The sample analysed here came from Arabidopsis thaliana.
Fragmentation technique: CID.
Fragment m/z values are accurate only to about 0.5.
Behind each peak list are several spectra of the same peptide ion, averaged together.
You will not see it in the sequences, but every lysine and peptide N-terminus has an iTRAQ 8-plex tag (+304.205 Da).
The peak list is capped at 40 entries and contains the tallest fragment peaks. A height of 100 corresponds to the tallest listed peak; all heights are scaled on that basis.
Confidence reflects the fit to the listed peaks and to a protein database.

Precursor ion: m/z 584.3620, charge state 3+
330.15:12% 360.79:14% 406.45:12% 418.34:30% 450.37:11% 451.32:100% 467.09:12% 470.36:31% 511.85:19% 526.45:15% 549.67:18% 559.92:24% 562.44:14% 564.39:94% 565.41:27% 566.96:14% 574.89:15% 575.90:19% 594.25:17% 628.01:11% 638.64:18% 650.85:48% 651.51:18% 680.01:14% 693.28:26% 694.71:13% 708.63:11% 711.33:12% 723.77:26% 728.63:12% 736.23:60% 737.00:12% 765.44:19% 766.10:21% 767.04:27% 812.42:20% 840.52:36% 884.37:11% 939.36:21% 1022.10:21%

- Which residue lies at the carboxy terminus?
  Residue: lysine (K).

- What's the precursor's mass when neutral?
  It comes to 1750.064 Da, via (m/z − 1.00728) × 3.

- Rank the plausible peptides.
  IFGAFVTFLK
Estimated confidence: 99%
Close rivals: none close

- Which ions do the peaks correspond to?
  451.32 = y1, 564.39 = y2, 650.85 = b9++, 840.52 = b5, 470.36 = b6++, 418.34 = b1, 693.28 = b4, 939.36 = b6, 812.42 = y4, 511.85 = b7-H2O++, 711.33 = y3

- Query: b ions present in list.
  b1, b4, b5, b6 and b9.